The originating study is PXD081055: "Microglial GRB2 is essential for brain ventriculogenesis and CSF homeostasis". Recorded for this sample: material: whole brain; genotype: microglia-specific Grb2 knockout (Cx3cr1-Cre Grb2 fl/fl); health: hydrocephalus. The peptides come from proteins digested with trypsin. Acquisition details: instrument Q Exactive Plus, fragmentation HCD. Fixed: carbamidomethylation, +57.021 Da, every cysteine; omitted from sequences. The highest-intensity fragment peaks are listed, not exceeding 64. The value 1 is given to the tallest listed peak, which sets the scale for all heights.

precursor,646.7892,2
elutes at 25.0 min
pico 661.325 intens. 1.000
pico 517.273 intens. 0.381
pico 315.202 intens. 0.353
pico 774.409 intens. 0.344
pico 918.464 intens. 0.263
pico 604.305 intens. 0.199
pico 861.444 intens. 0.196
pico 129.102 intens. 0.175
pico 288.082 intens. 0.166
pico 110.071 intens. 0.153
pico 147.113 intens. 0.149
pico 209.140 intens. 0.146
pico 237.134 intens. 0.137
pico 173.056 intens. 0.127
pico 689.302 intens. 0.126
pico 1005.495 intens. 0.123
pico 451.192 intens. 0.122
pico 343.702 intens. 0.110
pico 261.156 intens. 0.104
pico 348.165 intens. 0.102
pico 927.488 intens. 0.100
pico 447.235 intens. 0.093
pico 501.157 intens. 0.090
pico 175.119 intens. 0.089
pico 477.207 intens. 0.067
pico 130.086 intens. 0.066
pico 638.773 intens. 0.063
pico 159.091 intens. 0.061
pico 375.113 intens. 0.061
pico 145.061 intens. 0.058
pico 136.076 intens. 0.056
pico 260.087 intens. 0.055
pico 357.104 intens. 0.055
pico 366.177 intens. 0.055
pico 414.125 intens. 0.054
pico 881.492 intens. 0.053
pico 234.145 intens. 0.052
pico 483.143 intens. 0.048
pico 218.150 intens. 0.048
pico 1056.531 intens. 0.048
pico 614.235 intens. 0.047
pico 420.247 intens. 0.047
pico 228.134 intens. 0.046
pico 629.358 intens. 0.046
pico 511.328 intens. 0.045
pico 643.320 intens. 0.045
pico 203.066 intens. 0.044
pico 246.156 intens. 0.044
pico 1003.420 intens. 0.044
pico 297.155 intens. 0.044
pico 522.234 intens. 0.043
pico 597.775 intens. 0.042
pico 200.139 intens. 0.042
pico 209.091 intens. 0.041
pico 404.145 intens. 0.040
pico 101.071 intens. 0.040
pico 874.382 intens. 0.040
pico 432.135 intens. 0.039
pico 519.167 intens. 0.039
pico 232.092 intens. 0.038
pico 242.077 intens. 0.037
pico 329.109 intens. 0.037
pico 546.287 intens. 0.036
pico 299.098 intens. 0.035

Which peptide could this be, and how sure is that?
DGDSGSLGSPSASR
Certainty: secure, 99%

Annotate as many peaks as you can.
y1 +R at 175.119, y5 at 517.273, y6 +S at 604.305, y7 +G at 661.325, y8 +L at 774.409, y9 +S at 861.444, y10 +G at 918.464, y11 +S at 1005.495, b2 +DG at 173.056, b3 +D at 288.082, b4 +S at 375.113, b5 +G at 432.135, b6 +S at 519.167, y7-H2O at 643.320, b4-H2O at 357.104, b5-H2O at 414.125, b6-H2O at 501.157, b7-H2O at 614.235, a2 at 145.061, a3 at 260.087, int. DS at 203.066, int. SGS at 232.092

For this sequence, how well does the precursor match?
m/z calculated: 646.7893. Resulting error: -0.1 ppm.

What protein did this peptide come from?
Sphingomyelin phosphodiesterase 3 (Smpd3, Q9JJY3), residues 284 to 297.